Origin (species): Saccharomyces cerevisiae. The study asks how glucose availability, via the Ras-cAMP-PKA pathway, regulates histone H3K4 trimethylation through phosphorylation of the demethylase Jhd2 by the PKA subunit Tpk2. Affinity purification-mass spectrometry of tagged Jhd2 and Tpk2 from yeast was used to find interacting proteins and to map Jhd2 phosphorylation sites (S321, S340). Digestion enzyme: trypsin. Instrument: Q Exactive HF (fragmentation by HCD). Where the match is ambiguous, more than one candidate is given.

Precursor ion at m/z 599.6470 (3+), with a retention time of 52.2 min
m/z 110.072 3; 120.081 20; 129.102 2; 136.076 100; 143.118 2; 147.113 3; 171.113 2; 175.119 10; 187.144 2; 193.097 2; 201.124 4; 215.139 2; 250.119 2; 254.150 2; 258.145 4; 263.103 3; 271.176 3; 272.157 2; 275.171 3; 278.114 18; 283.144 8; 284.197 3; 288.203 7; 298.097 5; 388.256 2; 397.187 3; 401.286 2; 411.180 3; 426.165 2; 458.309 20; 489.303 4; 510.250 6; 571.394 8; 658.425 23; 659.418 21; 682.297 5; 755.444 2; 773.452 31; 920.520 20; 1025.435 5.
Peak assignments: 110.072 is H immonium; 129.102 is y1-H2O; 147.113 is y1; 258.145 is y2-NH3; 275.171 is y2; 298.097 is b2; 388.256 is y3; 411.180 is b3; 489.303 is y4; 510.250 is b4; 682.297 is b6; 1025.435 is b9
Call: HC[Carbamidomethyl]LVN[Deamidated]GLDDIGITLQK
How sure: good
Competing matches: nothing close
Theoretical neutral mass: 1795.9138 Da
Intensity explained: 12%
Bonds covered: 9 of 15
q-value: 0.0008
Species: Saccharomyces cerevisiae
Observed mass: 1795.919 Da
Order taken from the database: H1-C2, N5-G6, L7-D9, I10-I12